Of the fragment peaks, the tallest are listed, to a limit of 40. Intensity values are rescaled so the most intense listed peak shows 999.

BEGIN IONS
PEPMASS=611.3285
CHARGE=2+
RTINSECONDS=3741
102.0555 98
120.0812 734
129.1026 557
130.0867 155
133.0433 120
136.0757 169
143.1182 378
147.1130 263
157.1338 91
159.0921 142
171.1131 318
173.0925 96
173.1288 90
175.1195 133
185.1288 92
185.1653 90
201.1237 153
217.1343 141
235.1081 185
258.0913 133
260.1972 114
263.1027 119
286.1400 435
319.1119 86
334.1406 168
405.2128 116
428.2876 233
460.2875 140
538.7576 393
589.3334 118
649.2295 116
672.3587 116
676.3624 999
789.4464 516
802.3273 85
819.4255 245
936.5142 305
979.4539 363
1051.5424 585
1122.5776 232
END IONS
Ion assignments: 676.3624 y6 | 120.0812 F immonium | 1051.5424 y9 | 789.4464 y7 | 286.1400 b3 | 143.1182 a2 | 171.1131 b2 | 936.5142 y8 | 1122.5776 y10 | 235.1081 internal DF-CO | 334.1406 internal ADF | 201.1237 internal LS | 460.2875 y4 | 175.1195 y1 | 263.1027 internal DF | 589.3334 y5 | 102.0555 E immonium | 173.0925 internal AT | 185.1288 internal LA | 157.1338 internal LA-CO | 173.1288 internal LS-CO
Suggested sequence: VADFLSELATR (near certain, 99%)
Chemical formula: C54H88N14O18
Calculated monoisotopic mass: 1220.6401 Da
Precursor error: +1.9 ppm
Bonds covered: 8 of 10
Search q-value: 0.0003
Source protein: Thimet oligopeptidase-like (LOC116297513, A0A6P8HZ08)
Measured neutral mass: 1220.642 Da

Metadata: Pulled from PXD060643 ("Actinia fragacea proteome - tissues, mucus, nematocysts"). The sample material stems from Actinia fragacea. The sample: extract: SDT buffer protein extract, trypsin digest. Digestion enzyme: trypsin. Data were collected with HCD fragmentation on Q Exactive HF.